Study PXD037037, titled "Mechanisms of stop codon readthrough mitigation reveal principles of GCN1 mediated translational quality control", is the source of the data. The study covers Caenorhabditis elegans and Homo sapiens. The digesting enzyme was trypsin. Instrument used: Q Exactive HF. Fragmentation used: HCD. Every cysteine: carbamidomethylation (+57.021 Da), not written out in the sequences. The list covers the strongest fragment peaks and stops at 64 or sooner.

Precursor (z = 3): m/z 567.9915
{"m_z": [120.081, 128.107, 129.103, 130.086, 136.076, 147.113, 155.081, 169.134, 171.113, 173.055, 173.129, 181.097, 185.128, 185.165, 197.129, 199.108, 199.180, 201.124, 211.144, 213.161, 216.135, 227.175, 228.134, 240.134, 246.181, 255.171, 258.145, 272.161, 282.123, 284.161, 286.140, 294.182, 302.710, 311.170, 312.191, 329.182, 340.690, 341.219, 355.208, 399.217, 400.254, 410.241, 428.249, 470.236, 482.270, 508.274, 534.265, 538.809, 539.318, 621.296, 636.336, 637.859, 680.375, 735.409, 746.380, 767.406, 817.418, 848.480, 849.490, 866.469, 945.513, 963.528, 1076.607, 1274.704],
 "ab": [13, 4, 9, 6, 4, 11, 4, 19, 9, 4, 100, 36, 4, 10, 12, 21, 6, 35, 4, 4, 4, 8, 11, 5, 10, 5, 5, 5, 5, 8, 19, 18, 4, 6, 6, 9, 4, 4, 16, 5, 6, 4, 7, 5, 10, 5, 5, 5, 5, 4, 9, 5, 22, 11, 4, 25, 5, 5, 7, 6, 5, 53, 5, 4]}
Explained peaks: 147.11 y1 +K; 355.21 y3 +HA; 470.24 y4 +D; 680.38 y6 +PL; 340.69 y6++; 767.41 y7 +S; 866.47 y8 +V; 963.53 y9 +P; 482.27 y9++; 1076.61 y10 +L; 538.81 y10++; 1274.70 y12 +PT; 637.86 y12++; 201.12 b2 +SL; 272.16 b3 +A; 329.18 b4 +G; 428.25 b5 +V; 129.10 y1-H2O; 130.09 y1-NH3; 945.51 y9-H2O; 311.17 b4-H2O; 410.24 b5-H2O; 173.13 a2; 400.25 a5; 169.13 int VP-CO; 171.11 int PT-CO; 181.10 int PT-H2O; 185.13 int LA; 197.13 int VP; 199.11 int PT; 211.14 int LP; 228.13 int AGV; 284.16 int PVS; 294.18 int PTL-H2O; 312.19 int PTL; 341.22 int LAGV; 534.27 int PLDHA
Peptide call: SLAGVPTLPVSPLDHAK - high, 99%
Theoretical neutral mass: 1700.9461 Da
Backbone bonds with an ion: 12 of 16
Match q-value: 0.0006
Specificity: one end was not made by the enzyme